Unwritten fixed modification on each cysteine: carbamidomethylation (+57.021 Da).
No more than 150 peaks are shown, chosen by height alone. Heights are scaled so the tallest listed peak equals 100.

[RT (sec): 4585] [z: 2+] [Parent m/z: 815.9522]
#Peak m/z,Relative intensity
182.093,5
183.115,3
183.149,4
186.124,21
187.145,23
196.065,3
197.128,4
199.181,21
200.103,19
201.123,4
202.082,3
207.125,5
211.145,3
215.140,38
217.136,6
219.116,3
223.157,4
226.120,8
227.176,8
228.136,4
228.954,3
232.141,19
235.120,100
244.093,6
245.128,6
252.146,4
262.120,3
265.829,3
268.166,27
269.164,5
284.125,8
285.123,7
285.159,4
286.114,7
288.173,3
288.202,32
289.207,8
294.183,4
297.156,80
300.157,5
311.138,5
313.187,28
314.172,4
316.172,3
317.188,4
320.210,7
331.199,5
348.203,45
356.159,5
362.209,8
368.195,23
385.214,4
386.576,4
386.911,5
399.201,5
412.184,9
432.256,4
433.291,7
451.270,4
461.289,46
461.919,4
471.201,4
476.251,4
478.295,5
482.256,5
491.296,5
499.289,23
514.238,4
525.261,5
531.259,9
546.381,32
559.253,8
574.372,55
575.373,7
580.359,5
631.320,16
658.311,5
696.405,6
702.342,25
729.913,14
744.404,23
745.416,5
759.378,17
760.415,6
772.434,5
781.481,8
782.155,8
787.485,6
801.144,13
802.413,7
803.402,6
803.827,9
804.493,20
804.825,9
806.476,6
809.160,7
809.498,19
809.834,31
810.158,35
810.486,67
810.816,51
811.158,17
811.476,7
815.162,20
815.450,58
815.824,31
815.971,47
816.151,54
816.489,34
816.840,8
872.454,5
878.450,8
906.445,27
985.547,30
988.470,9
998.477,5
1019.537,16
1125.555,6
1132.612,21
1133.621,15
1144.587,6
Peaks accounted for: 331.199 = y3 +QAL, 499.289 = y5 +PA, 227.176 = b2 +LL, 461.289 = b4 +PH, 574.372 = b5 +I, 985.547 = b9, 1132.612 = b10 +F, 313.187 = y3-H2O, 314.172 = y3-NH3, 385.214 = y4-NH3, 199.181 = a2, 433.291 = a4, 546.381 = a5, 575.373 = b5 13C, 1133.621 = b10 13C
Proposed sequence: LLPHIPADQFPAQAL
Conf.: 0.65

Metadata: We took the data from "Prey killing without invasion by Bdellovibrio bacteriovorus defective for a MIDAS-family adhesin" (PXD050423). The sample: organism: Escherichia coli prey with Bdellovibrio bacteriovorus predator; strain: B. bacteriovorus HD100 Δbd0875 on E. coli S17-1; material: empty bdelloplasts enriched by Percoll gradient; genotype: predator deletion of bd0875 (MIDAS adhesin). Protein digestion was performed with trypsin. Recorded with HCD fragmentation (instrument: Q Exactive).